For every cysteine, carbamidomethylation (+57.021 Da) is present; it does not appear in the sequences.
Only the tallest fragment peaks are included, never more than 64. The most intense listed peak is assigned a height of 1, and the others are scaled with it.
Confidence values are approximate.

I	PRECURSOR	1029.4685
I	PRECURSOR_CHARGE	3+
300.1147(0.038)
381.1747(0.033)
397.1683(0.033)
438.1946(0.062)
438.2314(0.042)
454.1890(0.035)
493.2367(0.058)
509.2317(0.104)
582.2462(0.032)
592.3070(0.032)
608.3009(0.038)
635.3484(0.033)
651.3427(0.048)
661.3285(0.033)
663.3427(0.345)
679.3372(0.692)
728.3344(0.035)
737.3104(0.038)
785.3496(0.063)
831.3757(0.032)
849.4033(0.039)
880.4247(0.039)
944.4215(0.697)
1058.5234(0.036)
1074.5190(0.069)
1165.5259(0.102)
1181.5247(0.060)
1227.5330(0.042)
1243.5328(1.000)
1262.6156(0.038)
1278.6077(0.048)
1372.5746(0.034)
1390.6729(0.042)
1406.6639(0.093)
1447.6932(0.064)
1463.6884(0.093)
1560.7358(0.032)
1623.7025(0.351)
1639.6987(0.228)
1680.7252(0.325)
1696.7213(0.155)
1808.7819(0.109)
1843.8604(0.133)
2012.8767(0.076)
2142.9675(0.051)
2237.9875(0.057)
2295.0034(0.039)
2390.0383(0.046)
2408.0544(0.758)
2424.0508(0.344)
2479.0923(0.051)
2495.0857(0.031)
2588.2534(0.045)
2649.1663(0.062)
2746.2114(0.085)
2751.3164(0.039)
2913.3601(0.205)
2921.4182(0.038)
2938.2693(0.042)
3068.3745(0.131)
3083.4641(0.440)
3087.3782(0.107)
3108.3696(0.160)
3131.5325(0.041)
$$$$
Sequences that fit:
1. GLP(ox)GPP(ox)GAP(ox)GPQGFQGPPGEP(ox)GEP(ox)GGSGPM(ox)GPR - doubtful, 20%
2. GLP(ox)GPP(ox)GAP(ox)GPQGFQGPPGEP(ox)GEP(ox)GGSGP(ox)MGPR - doubtful, 10%
3. GLP(ox)GPP(ox)GAP(ox)GPQGFQGPPGEP(ox)GEP(ox)GGSGPMGP(ox)R - doubtful, 10%
Precursor neutral mass: 3085.384 Da
What each peak is for the first candidate: P(ox)GPP(ox) internal (381.1747), PGEP(ox) internal (397.1683), P(ox)GPP(ox)G internal (438.1946), b5 (438.2314), PGEP(ox)G internal (454.1890), P(ox)GPP(ox)GA internal (509.2317), b7 (608.3009), a8 (651.3427), b8-18 (661.3285), b8 (679.3372), y9 (831.3757), b10 (849.4033), y10-64 (880.4247), y10 (944.4215), b12 (1074.5190), y13 (1243.5328), b14 (1278.6077), y14 (1372.5746), b15 (1406.6639), b16 (1463.6884), b17 (1560.7358), y17 (1623.7025), y18 (1680.7252), y19 (1808.7819), b20 (1843.8604), y21 (2012.8767), b23 (2142.9675), y23 (2237.9875), y24 (2295.0034), y25-18 (2390.0383), y25 (2408.0544), y26 (2479.0923), y28 (2649.1663), y29 (2746.2114)

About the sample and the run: Derived from Mus musculus. Experimental condition: material: sperm from caudal epididymis; time: 8 weeks old; multiplexed genotypes: Tmem232 knockout and wild type. The proteins underwent trypsin digestion. Spectra from timsTOF Pro. These are deconvoluted peaks, so an ion of higher charge, the precursor included, can appear at its 1+ m/z.